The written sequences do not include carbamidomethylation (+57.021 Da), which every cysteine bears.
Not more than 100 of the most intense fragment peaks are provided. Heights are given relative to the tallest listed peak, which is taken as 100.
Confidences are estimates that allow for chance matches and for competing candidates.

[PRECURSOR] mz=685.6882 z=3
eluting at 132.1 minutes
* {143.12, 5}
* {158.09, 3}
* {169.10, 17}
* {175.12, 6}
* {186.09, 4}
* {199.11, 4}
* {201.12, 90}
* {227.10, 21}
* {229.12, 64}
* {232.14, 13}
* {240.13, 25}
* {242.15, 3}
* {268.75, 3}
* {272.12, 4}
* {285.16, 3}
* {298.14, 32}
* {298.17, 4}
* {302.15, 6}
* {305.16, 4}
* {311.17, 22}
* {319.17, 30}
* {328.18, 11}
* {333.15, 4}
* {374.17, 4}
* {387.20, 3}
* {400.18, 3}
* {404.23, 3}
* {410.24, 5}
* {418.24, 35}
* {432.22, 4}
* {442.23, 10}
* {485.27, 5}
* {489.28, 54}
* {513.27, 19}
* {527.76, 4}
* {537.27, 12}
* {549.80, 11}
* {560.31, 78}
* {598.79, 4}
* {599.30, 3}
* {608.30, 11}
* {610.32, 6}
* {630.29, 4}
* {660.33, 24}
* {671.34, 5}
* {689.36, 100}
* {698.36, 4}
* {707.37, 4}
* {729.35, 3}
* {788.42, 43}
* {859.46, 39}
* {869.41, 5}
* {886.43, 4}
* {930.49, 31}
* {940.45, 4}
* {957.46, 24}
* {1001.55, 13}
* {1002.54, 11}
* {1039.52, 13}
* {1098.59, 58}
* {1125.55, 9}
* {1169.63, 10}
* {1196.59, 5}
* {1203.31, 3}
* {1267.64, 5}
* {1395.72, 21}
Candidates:
  DIVGGAFPEAPAAAVEAAVSGR - very high
Modified residues: none
Formula: C90H143N25O30
Theoretical neutral mass: 2054.0433 Da
Matched intensity: 89%
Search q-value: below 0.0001
Organism: Chlamydomonas reinhardtii
Neutral mass: 2054.043 Da
Residues the ladder does not order: D1-I2, P8-E9, P11-A12
Peak assignments: y1 at 175.12 | y2 at 232.14 | y3 at 319.17 | y4 at 418.24 | y5 at 489.28 | y6 at 560.31 | y7 at 689.36 | y8 at 788.42 | y9 at 859.46 | y10 at 930.49 | y12 at 1098.59 | y12++ at 549.80 | y13 at 1169.63 | y15 at 1395.72 | y15++ at 698.36 | b2 at 229.12 | b3 at 328.18 | b5 at 442.23 | b6 at 513.27 | b7 at 660.33 | b9 at 886.43 | b10 at 957.46 | b12 at 1125.55 | b13 at 1196.59 | b14 at 1267.64 | y1-NH3 at 158.09 | y3-NH3 at 302.15 | y7-H2O at 671.34 | a2 at 201.12 | a6 at 485.27 | int. AP at 169.10 | int. GGA at 186.09 | int. PE-CO at 199.11 | int. PE at 227.10 | int. APA at 240.13 | int. AAV at 242.15 | int. EAA at 272.12 | int. VGGA at 285.16 | int. PEA at 298.14 | int. APAA at 311.17 | int. GGAF at 333.15 | int. FPE at 374.17 | int. PAAAV at 410.24 | int. PEAPAA at 537.27

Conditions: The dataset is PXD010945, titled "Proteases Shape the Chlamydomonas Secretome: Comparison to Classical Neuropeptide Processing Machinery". This sample is of Chlamydomonas reinhardtii origin. Soluble secretome of mating Chlamydomonas reinhardtii gametes (plus and minus mixed) was analysed to find proteases and cleaved extracellular matrix proteins such as pherophorins. Proteins were fractionated by SDS-PAGE gel slices and identified by LC-MS/MS. Runs are replicate secretome preparations without a comparison between conditions. The sample: material: soluble secretome of mating gametes; extract: SDS-PAGE gel slice, tryptic digest. Proteins were proteolysed with trypsin. Instrument for these spectra: Orbitrap Fusion.